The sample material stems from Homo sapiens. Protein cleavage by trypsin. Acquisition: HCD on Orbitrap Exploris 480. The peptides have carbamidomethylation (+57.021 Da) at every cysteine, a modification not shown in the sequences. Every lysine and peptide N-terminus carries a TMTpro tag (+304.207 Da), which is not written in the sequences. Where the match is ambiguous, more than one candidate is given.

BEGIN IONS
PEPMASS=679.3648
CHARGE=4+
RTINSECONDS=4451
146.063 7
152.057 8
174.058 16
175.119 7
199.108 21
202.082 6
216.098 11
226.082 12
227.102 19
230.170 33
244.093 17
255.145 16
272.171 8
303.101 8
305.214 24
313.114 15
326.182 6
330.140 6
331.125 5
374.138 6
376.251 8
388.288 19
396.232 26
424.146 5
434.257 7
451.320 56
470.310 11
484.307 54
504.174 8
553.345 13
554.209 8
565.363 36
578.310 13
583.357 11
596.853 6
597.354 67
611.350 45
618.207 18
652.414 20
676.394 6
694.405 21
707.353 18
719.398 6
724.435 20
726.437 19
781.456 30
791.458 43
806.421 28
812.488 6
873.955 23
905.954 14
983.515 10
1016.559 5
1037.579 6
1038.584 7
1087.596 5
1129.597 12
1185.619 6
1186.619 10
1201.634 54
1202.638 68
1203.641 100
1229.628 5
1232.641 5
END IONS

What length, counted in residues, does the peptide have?
Number of residues: 15.

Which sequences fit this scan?
ETKPEPM[+15.9949]EEDLPENK
Estimated confidence: 99%

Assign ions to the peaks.
- 597.35: b5++
- 451.32: y1
- 484.31: b3++
- 791.46: y4
- 565.36: y2
- 396.23: y4++
- 305.21: cleaved tag
- 694.41: y3
- 618.21: int PM[+15.9949]EED
- 905.95: b10++
- 434.26: b1
- 676.39: y3-H2O
- 719.40: b7++
- 374.14: int EPM[+15.9949]
Further peaks fit a co-eluting peptide: ASDEVPLAPR (2+, m/z 679.88): y1 175.12, y2 272.17, y5 553.35, b3 578.31, y6 652.41, b4 707.35, y7 781.46, b5 806.42, y9 983.52, b7 1016.56, b8 1087.60